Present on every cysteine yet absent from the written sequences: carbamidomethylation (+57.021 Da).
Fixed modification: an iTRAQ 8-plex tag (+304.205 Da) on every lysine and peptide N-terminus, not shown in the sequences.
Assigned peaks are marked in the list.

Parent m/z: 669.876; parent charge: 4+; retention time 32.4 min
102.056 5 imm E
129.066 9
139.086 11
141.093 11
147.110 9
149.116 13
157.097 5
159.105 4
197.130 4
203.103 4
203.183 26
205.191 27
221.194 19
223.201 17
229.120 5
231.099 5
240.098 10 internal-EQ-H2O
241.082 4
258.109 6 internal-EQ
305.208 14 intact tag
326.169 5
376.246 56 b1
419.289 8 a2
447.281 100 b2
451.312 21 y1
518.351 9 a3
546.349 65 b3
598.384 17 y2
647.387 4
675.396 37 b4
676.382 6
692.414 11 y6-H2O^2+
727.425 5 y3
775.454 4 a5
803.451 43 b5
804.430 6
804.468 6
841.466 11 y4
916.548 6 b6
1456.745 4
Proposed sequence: AAVEQLTEEQKNEFK (0.99)
Explained intensity: 68%
Protein: Troponin C, slow skeletal and cardiac muscles (TNNC1, A0ABI8A9L1)
Protein's organism: Felis catus
Stretches of unproven order: T7-K11

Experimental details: The material is from Felis catus. Sample details: time: 7 days post-infection. The proteins had been digested by trypsin. The experiment used TripleTOF 5600 as its mass spectrometer.